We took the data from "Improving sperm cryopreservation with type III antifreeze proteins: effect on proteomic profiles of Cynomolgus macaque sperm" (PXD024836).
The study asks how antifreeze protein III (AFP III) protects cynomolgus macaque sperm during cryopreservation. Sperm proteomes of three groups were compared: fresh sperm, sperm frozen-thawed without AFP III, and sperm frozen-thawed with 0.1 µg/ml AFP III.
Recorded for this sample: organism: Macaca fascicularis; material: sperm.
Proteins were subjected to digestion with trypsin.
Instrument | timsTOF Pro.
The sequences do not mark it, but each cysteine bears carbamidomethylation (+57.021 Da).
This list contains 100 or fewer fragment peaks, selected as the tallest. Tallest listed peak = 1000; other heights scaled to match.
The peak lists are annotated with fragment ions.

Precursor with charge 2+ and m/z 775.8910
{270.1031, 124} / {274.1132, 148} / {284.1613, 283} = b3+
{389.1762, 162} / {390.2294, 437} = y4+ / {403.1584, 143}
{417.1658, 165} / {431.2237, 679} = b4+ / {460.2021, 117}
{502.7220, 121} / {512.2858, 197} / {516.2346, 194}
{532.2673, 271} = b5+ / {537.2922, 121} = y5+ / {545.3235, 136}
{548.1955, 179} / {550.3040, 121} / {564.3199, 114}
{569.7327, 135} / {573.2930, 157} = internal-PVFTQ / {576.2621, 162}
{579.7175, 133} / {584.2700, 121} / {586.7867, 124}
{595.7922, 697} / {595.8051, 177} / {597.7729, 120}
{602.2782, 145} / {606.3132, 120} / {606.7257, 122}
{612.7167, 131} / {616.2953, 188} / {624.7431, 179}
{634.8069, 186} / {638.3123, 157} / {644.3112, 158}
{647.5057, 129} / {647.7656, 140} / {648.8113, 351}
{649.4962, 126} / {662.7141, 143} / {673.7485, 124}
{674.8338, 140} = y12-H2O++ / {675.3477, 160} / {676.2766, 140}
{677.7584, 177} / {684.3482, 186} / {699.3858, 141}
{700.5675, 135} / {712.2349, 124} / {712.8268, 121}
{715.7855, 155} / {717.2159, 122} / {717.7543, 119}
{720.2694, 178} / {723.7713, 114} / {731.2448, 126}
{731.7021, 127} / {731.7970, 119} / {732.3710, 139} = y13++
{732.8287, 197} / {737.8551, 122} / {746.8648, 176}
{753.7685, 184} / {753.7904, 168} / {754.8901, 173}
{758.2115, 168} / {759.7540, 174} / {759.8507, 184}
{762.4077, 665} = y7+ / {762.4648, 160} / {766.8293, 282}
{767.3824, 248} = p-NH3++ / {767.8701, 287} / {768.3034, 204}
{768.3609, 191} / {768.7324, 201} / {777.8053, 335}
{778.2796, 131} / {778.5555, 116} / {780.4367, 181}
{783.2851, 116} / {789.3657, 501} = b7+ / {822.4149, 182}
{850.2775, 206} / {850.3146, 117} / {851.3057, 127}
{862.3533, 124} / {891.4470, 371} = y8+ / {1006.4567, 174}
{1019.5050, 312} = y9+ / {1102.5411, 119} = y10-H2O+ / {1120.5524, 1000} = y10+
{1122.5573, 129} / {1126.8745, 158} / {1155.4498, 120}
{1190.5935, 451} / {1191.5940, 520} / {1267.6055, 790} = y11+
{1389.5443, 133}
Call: SPVFTQEPQFSGVK - near certain
Formula: C71H107N17O22; Calculated monoisotopic mass: 1549.7777 Da; Precursor mass error: -6.6 ppm; Backbone bonds with an ion: 8 of 13; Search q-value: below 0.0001; Residues the ladder does not order: P2-V3, P8-Q9, S11-K14